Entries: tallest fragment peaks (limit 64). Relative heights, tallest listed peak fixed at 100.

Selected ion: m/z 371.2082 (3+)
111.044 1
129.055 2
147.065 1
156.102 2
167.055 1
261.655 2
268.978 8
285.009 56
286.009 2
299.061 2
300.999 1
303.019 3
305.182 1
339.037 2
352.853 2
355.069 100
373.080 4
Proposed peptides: unassigned
Precursor neutral mass: 1110.603 Da

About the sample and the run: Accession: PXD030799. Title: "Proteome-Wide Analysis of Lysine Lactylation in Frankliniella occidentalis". Organism(s): Frankliniella sp. BIOUG14947-G11. Experimental condition: material: whole insect; extract: anti-lactyllysine immunoaffinity enrichment. Protease used: trypsin. How were the spectra acquired? On Q Exactive HF, using HCD.